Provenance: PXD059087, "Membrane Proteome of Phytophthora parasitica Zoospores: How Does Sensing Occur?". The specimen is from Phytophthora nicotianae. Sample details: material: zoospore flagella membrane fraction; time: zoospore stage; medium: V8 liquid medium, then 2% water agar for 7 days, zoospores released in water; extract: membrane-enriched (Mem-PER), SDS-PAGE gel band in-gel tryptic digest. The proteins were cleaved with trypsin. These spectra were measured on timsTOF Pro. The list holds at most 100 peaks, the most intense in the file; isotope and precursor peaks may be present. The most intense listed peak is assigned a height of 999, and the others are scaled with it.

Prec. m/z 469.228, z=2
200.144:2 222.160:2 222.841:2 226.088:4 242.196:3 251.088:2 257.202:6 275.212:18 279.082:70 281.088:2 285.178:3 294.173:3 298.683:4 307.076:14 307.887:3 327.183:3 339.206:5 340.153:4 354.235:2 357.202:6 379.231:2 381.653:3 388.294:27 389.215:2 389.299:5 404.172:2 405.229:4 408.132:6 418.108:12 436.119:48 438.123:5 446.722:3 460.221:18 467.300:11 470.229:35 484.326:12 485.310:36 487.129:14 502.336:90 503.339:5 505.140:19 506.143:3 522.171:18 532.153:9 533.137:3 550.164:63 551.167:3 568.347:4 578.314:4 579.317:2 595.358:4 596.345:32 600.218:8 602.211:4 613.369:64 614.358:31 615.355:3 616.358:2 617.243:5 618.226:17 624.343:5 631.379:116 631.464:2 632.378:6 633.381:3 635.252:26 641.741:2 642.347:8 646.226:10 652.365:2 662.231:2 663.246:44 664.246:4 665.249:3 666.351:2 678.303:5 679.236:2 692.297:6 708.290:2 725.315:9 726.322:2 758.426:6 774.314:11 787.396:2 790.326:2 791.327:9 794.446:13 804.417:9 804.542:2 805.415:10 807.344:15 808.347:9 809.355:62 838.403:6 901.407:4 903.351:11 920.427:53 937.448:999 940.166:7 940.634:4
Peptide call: C(+39.99)YENIKK - 90%
Residues whose order the peaks leave open: none
Ion assignments:
m/z 275.212: y2
m/z 279.082: a2
m/z 307.076: b2
m/z 388.294: y3
m/z 389.215: y6-NH3^2
m/z 389.299: y3+i
m/z 418.108: b3-H2O
m/z 436.119: b3
m/z 460.221: p-H2O^2
m/z 484.326: y4-H2O
m/z 485.310: y4-NH3
m/z 502.336: y4
m/z 503.339: y4+i
m/z 522.171: a4
m/z 532.153: b4-H2O
m/z 533.137: b4-NH3
m/z 550.164: b4
m/z 551.167: b4+i
m/z 613.369: y5-H2O
m/z 614.358: y5-NH3
m/z 631.379: y5
m/z 632.378: y5+i
m/z 633.381: y5+2i
m/z 635.252: a5
m/z 646.226: b5-NH3
m/z 663.246: b5
m/z 664.246: b5+i
m/z 665.249: b5+2i
m/z 774.314: b6-NH3
m/z 794.446: y6
m/z 937.448: p